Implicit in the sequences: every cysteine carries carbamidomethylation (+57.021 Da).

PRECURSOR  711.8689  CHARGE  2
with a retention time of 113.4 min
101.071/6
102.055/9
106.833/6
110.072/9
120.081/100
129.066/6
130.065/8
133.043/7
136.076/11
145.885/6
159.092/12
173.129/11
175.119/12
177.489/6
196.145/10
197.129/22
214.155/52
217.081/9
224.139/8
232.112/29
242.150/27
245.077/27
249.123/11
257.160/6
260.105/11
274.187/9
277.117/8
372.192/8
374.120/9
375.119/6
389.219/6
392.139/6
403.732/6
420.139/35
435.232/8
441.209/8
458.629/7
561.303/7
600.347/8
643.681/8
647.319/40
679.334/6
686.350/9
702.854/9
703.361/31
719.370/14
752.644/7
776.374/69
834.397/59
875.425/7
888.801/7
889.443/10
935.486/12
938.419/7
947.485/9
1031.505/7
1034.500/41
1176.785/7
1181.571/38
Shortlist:
1. QLFSIDASTGEVR [0.90]
Mods: none
Matched intensity: 48%
Cleavages seen: 8 of 12
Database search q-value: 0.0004
Observed mass: 1421.723 Da
Peak labels:
m/z 101.071: a1
m/z 102.055: imm E
m/z 120.081: imm F
m/z 175.119: y1
m/z 214.155: a2
m/z 224.139: b2-H2O
m/z 242.150: b2
m/z 257.160: y2-NH3
m/z 274.187: y2
m/z 372.192: b3-NH3
m/z 389.219: b3
m/z 561.303: y5
m/z 686.350: b6-H2O
m/z 702.854: prec-H2O++
m/z 703.361: prec-NH3++
m/z 719.370: y7
m/z 834.397: y8
m/z 947.485: y9
m/z 1034.500: y10
m/z 1181.571: y11

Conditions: Sample species: Macaca mulatta. The sample: material: cerebrospinal fluid. Digested with trypsin. MS/MS on Q Exactive, fragmentation by HCD.